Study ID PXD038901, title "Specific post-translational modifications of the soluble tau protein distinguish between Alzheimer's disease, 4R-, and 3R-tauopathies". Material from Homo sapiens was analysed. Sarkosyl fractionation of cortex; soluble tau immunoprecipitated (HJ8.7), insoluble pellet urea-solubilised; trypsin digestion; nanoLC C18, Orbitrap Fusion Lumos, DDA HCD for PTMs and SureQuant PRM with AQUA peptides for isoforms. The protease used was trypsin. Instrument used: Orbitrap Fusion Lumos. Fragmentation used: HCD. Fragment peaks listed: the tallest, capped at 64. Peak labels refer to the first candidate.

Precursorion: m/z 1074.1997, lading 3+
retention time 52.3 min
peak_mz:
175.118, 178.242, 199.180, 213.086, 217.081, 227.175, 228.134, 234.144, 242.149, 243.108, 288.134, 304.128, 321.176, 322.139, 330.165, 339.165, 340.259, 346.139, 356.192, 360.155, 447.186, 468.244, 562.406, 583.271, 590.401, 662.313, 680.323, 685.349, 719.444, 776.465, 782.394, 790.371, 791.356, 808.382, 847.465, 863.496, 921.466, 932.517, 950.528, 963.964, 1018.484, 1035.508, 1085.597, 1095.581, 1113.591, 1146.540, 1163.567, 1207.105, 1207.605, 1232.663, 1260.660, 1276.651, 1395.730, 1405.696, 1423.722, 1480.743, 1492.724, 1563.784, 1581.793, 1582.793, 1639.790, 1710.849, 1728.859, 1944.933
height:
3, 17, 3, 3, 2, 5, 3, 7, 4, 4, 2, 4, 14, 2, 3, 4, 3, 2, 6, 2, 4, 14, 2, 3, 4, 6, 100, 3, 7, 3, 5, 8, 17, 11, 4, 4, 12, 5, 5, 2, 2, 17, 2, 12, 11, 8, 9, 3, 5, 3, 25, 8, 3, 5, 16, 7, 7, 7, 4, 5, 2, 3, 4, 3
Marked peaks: 234.14 -> y2 | 321.18 -> y3 | 468.24 -> y4 | 583.27 -> y5 | 680.32 -> y6 | 808.38 -> y7 | 921.47 -> y8 | 1035.51 -> y9 | 1163.57 -> y10 | 1276.65 -> y11 | 1405.70 -> y12 | 1492.72 -> y13 | 1639.79 -> y14 | 227.18 -> b2 | 340.26 -> b3 | 590.40 -> b5 | 719.44 -> b6 | 776.47 -> b7 | 863.50 -> b8 | 950.53 -> b9 | 1113.59 -> b10 | 1260.66 -> b11 | 1423.72 -> b12 | 1480.74 -> b13 | 1581.79 -> b14 | 1728.86 -> b15 | 1944.93 -> b17 | 1207.11 -> b21²⁺ | 662.31 -> y6-H2O | 790.37 -> y7-H2O | 791.36 -> y7-NH3 | 1018.48 -> y9-NH3 | 1146.54 -> y10-NH3 | 932.52 -> b9-H2O | 1095.58 -> b10-H2O | 1563.78 -> b14-H2O | 782.39 -> b14-H2O²⁺ | 1710.85 -> b15-H2O | 963.96 -> b17-H2O²⁺ | 199.18 -> a2 | 562.41 -> a5 | 1085.60 -> a10 | 1232.66 -> a11 | 1395.73 -> a12 | 213.09 -> internal PD | 217.08 -> internal SE | 228.13 -> internal NL | 242.15 -> internal LQ | 243.11 -> internal QN | 304.13 -> internal YGT-H2O | 322.14 -> internal YGT | 330.17 -> internal SEL | 356.19 -> internal LQN | 360.16 -> internal PDF | 447.19 -> internal PDFS | 1207.61 -> b21²⁺+i | 1582.79 -> b14+i
Call: ILILHEGSSYFYGTFSELQNLQPDFSSK
Confidence: near certain
Modified residues: none; Molecular formula: C149H218N34O46; Calculated monoisotopic mass: 3219.5764 Da; Precursor mass error: +0.3 ppm; Intensity explained: 93%; Bond coverage: 24 of 27; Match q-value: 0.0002; Source protein: Cystic fibrosis transmembrane conductance regulator (CFTR, P13569); Species: Homo sapiens; Measured neutral mass: 3219.577 Da